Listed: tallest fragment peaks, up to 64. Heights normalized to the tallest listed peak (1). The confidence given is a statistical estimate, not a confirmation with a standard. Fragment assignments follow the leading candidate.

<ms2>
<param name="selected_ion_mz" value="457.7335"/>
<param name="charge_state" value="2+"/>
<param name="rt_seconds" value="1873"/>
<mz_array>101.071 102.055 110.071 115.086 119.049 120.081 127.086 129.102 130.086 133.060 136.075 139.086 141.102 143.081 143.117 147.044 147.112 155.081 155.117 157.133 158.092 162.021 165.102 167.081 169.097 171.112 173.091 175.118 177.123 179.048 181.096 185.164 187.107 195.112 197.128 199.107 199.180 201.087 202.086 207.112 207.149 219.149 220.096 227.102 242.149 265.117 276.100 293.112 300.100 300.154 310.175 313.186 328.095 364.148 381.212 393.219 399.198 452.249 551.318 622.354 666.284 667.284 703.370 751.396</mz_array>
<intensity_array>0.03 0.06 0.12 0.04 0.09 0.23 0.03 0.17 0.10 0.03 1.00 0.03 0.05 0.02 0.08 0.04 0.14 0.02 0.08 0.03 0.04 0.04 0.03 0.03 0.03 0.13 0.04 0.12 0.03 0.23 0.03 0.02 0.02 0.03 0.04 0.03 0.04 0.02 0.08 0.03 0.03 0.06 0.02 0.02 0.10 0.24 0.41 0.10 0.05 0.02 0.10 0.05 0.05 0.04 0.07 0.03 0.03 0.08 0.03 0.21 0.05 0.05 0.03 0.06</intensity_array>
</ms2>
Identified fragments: 136.075 [Imm-Y] | 265.117 [a2] | 622.354 [y6] | 129.102 [y1-H2O] | 147.112 [y1] | 171.112 [AV internal] | 130.086 [y1-NH3] | 242.149 [AVA internal] | 293.112 [b2] | 310.175 [y2] | 143.117 [AV-CO internal] | 452.249 [y4] | 381.212 [y3] | 102.055 [Imm-E] | 751.396 [y7] | 313.186 [AVAA internal] | 364.148 [b3] | 173.091 [EA-CO internal] | 115.086 [AA-CO internal] | 551.318 [y5] | 143.081 [AA internal] | 300.154 [EAV internal] | 201.087 [EA internal]
Putative peptide: YEAVAAYK
Posterior probability: 0.99
Other possibilities: none found
Calculated mass: 913.4545 Da | Precursor error: -2.3 ppm | Share of listed intensity explained: 54% | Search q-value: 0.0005 | Protein: Bm1759 (Bma-rbm-26, A0A5S6PDZ9) | Location: 505-512

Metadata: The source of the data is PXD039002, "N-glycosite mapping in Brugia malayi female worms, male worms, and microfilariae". Sample source (organism): Brugia malayi. Recorded for this sample: material: microfilariae; time: microfilariae; treatment: PNGase F deglycosylation in 18O water; extract: total tryptic peptides (no enrichment). Proteins were cut into peptides with trypsin. Precursors were fragmented using HCD; instrument: Q Exactive.